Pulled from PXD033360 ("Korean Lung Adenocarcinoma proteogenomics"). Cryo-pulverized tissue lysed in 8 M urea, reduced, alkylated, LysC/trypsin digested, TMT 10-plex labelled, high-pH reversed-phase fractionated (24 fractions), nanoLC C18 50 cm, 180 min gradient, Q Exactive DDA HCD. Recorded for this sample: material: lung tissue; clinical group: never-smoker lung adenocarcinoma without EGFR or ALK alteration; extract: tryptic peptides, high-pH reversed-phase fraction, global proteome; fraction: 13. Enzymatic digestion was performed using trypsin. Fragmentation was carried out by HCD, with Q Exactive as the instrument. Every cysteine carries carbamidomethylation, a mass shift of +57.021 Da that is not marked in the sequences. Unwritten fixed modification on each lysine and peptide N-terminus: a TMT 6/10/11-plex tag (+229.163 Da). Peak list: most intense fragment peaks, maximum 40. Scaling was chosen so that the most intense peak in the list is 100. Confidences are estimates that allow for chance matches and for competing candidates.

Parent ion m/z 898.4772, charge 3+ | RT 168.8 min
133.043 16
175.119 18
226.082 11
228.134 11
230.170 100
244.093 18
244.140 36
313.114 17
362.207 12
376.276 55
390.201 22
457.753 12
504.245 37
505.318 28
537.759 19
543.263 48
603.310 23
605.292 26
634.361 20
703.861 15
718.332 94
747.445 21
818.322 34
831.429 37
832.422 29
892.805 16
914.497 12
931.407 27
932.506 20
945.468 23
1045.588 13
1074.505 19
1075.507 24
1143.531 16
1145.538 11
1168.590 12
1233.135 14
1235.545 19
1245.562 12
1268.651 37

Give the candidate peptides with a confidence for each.
CNTLITLIERENMELEEK, probability 0.99

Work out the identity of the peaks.
133.04 = imm(C(cam)); 230.17 = whole tag; 362.21 = a1; 376.28 = y1; 390.20 = b1; 504.25 = b2; 505.32 = y2; 605.29 = b3; 634.36 = y3; 703.86 = y9(2+); 747.45 = y4; 892.81 = parent-NH3(3+); 914.50 = b6-H2O; 932.51 = b6; 1045.59 = b7

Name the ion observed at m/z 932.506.
Peak at m/z 932.506, assigned b6: the first 6 residues (CNTLIT), charge 1+.

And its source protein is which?
SWI/SNF-related matrix-associated actin-dependent regulator of chromatin subfamily A member 5 (SMARCA5, O60264), residues 1001 to 1018.